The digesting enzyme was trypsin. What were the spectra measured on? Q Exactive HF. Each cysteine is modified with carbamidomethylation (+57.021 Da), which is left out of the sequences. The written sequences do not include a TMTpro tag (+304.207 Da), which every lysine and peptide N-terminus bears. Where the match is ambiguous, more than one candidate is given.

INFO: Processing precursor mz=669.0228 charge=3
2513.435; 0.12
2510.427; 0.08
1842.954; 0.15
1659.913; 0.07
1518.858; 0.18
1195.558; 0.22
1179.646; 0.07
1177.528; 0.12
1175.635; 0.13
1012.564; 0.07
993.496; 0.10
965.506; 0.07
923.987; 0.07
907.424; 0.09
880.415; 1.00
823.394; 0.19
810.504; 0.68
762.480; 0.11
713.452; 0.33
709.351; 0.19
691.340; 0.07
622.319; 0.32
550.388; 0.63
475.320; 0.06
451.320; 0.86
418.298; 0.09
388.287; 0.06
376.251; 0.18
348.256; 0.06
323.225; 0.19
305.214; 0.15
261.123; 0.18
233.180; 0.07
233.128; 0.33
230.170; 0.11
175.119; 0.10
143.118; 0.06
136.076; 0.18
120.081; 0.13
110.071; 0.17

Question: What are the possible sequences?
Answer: AMDSNGLSDPYVK
Estimated probability: 0.99

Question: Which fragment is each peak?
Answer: Y immonium = 136.076, internal PY-CO = 233.128, internal PY = 261.123, intact tag = 305.214, a1 = 348.256, b1 = 376.251, y1 = 451.320, y2 = 550.388, b3 = 622.319, b4-H2O = 691.340, b4 = 709.351, y3 = 713.452, y4 = 810.504, b5 = 823.394, b6 = 880.415, a7 = 965.506, b7 = 993.496, y6 = 1012.564, b9 = 1195.558

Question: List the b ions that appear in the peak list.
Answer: b1, b3, b4, b5, b6, b7 and b9.

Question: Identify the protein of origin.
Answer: Multiple C2 and transmembrane domain-containing protein 1 (Mctp1, D4ABL6), residues 431 to 443.

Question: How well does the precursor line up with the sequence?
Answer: Theory gives m/z 669.0234; the error is then -0.9 ppm.